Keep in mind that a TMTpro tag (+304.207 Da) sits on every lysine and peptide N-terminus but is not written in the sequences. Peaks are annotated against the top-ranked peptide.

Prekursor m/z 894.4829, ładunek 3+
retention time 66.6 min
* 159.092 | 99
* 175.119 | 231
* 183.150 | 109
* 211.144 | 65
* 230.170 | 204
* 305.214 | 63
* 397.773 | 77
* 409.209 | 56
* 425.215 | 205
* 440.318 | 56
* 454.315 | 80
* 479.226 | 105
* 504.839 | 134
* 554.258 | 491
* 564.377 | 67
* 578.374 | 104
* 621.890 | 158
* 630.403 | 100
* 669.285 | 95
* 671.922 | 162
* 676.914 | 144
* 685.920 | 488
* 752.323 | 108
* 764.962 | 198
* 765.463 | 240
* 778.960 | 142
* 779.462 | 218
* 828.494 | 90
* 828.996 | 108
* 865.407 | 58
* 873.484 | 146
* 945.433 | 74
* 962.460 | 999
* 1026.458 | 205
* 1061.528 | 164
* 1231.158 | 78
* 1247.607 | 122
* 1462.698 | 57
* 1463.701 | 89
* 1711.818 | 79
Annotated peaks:
m/z 175.119: y1
m/z 425.215: y3
m/z 554.258: y4
m/z 669.285: y5
m/z 1026.458: y8
m/z 397.773: b2^2
m/z 454.315: b3^2
m/z 504.839: b4^2
m/z 578.374: b5^2
m/z 621.890: b6^2
m/z 685.920: b7^2
m/z 778.960: b8^2
m/z 828.494: b9^2
m/z 752.323: y6-CH4SO
m/z 865.407: y7-CH4SO
m/z 962.460: y8-CH4SO
m/z 1061.528: y9-CH4SO
m/z 1247.607: y10-CH4SO
m/z 1462.698: y12-CH4SO
m/z 676.914: b7-H2O^2
m/z 183.150: int PL-CO
m/z 211.144: int PL
m/z 159.092: Imm-W
m/z 305.214: cleaved tag
m/z 779.462: b8^2 M+1
m/z 828.996: b9^2 M+1
m/z 1463.701: y12-CH4SO M+1
Best match: GKITFSQWVPLM(ox)DESYR
Estimated confidence: very strong
Formula: C110[13C]14H191N25[15N]4O34S; Mass error: +3.3 ppm; Explained intensity: 76%; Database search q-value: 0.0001; Species: Mus musculus; Residues whose order the peaks leave open: G1-K2, P10-M12, S15-Y16

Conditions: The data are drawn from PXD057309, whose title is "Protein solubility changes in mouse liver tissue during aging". Species sampled: Mus musculus. Sample details: run type: fraction series; material: liver; fraction: 15. Protease: trypsin. The spectra come from Orbitrap Exploris 480, and fragmentation was by HCD.